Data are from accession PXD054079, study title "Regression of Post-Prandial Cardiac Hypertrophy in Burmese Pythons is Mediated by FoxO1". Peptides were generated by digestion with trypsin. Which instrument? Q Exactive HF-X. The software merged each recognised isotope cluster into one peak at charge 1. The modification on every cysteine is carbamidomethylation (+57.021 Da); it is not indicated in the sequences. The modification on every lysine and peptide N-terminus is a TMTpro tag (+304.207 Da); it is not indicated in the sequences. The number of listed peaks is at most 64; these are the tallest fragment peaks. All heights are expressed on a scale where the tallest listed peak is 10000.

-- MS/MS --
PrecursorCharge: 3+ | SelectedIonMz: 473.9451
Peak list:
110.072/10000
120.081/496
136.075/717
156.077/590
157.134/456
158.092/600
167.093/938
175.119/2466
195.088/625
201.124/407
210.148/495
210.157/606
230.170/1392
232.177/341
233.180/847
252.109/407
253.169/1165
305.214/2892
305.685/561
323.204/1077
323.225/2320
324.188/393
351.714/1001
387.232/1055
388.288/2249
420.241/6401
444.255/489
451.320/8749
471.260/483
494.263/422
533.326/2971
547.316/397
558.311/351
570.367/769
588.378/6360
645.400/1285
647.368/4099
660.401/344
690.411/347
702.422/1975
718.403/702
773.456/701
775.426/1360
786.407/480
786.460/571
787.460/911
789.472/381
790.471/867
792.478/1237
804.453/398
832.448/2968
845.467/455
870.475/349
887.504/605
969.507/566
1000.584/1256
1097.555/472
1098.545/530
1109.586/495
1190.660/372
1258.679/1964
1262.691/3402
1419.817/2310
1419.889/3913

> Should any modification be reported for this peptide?
Affirmative: deamidation on N1.

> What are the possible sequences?
N[Deamidated]INAGGHK (almost certain, 99%)

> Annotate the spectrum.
{"y1": 451.320, "y2": 588.378, "y3": 645.400, "y3++": 323.204, "y4": 702.422, "y4++": 351.714, "y5": 773.456, "y5++": 387.232, "y6": 887.504, "y6++": 444.255, "y7": 1000.584, "b1": 420.241, "b2": 533.326, "b3": 647.368, "b4": 718.403, "b5": 775.426, "b6": 832.448, "b7": 969.507, "y2-H2O": 570.367, "y6-NH3": 870.475, "a4": 690.411, "a6": 804.453, "prec": 1419.817, "internal GH-CO": 167.093, "internal GH": 195.088, "internal GGH": 252.109, "imm(H)": 110.072, "intact tag": 305.214}

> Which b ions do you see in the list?
b1, b2, b3, b4, b5, b6 and b7.

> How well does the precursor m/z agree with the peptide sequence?
Against the calculated m/z of 473.9448, the error is +0.5 ppm.

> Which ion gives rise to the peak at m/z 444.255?
m/z 444.255 corresponds to y6++, i.e. the last 6 residues (NAGGHK), charge 2+.